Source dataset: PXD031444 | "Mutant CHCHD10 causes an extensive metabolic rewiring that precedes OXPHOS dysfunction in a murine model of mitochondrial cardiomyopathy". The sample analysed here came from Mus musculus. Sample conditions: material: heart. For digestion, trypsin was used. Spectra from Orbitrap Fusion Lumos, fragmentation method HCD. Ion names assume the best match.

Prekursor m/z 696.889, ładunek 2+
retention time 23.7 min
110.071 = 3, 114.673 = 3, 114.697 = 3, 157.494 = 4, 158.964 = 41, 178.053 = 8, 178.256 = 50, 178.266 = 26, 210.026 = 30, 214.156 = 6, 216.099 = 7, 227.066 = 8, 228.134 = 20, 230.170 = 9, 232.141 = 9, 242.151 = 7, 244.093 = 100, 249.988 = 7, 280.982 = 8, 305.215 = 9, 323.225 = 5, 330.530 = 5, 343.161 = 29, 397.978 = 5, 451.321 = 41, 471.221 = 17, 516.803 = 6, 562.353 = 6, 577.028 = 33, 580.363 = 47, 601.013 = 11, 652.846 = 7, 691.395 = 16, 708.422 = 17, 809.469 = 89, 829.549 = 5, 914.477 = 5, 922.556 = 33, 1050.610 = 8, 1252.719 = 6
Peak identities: 244.09 = b2, 809.47 = y4, 580.36 = y2, 451.32 = y1, 922.56 = y5, 343.16 = b3, 228.13 = int(QV), 708.42 = y3, 471.22 = b4, 691.40 = y3-NH3, 305.22 = cleaved tag, 227.07 = b2-NH3, 1050.61 = y6, 216.10 = a2, 242.15 = int(QI), 214.16 = int(QI-CO), 516.80 = y6-H2O++, 562.35 = y2-H2O
Top candidate: DQVQITQEK[+304.2071]
Posterior probability: 99%
PTMs: a TMTpro tag on K9; Elemental formula: C53[13C]7H102N14[15N]2O21; Explained intensity: 62%; Cleavages seen: 7 of 8; Protein: Titin (Ttn, A2ASS6); Location: 639-647; Taxon: Mus musculus; Precursor neutral mass: 1391.763 Da